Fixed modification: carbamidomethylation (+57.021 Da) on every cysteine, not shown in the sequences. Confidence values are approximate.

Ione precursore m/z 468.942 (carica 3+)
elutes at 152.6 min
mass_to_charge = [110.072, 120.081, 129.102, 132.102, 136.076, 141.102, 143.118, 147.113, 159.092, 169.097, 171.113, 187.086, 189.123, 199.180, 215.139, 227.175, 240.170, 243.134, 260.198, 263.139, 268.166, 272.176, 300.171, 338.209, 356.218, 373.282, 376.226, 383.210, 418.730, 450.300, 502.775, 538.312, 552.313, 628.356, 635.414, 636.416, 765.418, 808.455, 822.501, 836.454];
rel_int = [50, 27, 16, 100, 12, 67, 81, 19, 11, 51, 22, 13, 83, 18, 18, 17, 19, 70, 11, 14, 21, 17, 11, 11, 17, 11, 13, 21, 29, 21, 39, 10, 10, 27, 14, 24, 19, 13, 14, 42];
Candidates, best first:
- RNPFLHAPAVLGL, probability 99%
Modifications: none
Backbone bonds with an ion: 7 of 12
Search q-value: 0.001
Protein: Albumin (LOC751979, A0A674HGM4)
Protein's organism: Taeniopygia guttata
Peaks accounted for: 132.102 [y1], 189.123 [y2], 628.356 [b5], 765.418 [b6], 383.210 [b6++], 836.454 [b7], 418.730 [b7++], 502.775 [b9++], 552.313 [b10++], 171.113 [y2-H2O], 808.455 [a7], 141.102 [internal AP-CO], 169.097 [internal AP], 268.166 [internal PAV], 110.072 [Imm-H], 120.081 [Imm-F]

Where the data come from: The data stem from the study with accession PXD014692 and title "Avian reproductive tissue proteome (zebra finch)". Species: Taeniopygia guttata. Recorded for this sample: run type: fraction series; extract: RIPA buffer protein extract, SDS-PAGE in-gel tryptic digest. Digestion was done with trypsin. How were the spectra acquired? On Q Exactive, using HCD.